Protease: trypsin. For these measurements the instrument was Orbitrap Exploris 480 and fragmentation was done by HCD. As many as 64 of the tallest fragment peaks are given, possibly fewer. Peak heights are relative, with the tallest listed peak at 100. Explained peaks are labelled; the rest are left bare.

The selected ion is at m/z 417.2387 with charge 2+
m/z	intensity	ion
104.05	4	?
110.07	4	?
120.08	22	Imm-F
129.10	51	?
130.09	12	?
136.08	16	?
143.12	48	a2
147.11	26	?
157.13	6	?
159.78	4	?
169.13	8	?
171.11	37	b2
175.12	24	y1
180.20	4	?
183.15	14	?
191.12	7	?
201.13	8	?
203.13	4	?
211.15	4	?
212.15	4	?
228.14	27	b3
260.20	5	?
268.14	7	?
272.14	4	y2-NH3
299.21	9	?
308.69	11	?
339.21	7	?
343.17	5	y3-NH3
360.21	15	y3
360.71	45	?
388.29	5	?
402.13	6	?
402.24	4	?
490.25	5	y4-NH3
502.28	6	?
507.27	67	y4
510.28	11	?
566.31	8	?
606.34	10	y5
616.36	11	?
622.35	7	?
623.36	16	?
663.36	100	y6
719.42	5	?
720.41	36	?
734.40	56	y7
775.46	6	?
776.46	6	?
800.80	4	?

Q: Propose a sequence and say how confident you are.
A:
1. VAGVFANR - 0.99

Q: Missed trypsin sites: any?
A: There are none.

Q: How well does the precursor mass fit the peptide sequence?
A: The calculated value is m/z 417.2350, and the resulting error is +8.8 ppm.

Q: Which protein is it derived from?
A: Endolytic murein transglycosylase (mltG, A0A4V0YQL3, Solidesulfovibrio carbinolicus), residues 228 to 235.